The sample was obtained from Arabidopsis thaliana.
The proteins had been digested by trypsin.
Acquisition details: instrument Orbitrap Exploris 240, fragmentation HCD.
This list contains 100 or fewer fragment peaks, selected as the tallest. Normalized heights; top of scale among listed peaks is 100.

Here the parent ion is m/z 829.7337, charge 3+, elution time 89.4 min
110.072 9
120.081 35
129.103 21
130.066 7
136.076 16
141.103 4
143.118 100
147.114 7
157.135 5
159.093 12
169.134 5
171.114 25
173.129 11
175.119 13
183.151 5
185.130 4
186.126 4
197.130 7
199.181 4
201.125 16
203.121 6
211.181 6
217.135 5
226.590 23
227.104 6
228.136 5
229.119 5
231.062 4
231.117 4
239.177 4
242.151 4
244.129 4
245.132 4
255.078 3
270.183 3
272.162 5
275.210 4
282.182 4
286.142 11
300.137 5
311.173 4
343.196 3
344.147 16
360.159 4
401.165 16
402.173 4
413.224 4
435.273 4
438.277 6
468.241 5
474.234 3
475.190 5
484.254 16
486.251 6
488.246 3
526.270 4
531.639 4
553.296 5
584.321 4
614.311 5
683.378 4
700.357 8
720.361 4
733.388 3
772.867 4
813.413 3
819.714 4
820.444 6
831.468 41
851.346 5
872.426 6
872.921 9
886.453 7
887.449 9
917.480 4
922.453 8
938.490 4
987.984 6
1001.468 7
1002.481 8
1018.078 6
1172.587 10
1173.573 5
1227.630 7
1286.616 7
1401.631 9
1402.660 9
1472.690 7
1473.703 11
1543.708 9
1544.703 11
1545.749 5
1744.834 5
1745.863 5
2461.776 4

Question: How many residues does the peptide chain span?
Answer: Its length is 22 residues.

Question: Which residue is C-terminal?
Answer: Lysine, i.e. K.

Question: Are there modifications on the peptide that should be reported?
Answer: Yes, the following: deamidation on N12.

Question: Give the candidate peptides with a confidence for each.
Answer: GIDDIMVSLAAN[+0.9840]DGIDWFDYKK (secure, 98%)

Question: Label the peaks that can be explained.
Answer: 147.114 is y1 | 275.210 is y2 | 438.277 is y3 | 553.296 is y4 | 700.357 is y5 | 886.453 is y6 | 1001.468 is y7 | 1286.616 is y10 | 1401.631 is y11 | 1472.690 is y12 | 1543.708 is y13 | 872.426 is y15^2 | 171.114 is b2 | 286.142 is b3 | 401.165 is b4 | 129.103 is y1-H2O | 143.118 is a2 | 272.162 is SLA internal | 344.147 is IDD internal | 360.159 is DIM internal | 475.190 is DDIM internal | 120.081 is imm(F) | 136.076 is imm(Y) | 159.093 is imm(W) | 872.921 is y15^2 13C | 1002.481 is y7 13C | 1473.703 is y12 13C | 1544.703 is y13 13C